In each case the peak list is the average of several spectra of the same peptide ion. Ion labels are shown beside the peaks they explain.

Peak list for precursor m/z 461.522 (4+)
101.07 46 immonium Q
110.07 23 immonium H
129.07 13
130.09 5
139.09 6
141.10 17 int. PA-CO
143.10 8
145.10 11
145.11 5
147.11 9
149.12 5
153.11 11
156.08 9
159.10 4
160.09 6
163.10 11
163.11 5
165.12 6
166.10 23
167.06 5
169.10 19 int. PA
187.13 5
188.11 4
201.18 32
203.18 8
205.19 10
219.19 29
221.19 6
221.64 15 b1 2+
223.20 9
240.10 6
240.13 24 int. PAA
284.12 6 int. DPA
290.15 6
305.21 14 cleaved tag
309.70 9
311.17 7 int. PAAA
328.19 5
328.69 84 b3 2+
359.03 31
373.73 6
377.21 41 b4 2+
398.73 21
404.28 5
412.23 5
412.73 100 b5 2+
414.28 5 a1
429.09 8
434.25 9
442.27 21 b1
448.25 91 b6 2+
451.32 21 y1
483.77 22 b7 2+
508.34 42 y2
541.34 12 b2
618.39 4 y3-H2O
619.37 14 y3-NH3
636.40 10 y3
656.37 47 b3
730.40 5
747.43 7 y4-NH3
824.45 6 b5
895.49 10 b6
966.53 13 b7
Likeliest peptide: (itraq8)-HVDPAAAIQQGK(itraq8) - firm, 99%
Calculated monoisotopic mass: 1842.0573 Da | Explained intensity: 67% | Bonds covered: 10 of 11 | Source protein: Fumarate reductase iron-sulfur subunit (frdB, P0AC47) | Organism: Escherichia coli | Residues whose order the peaks leave open: I8-Q9

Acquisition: The sample originates from Escherichia coli. Note that fragmentation was by HCD.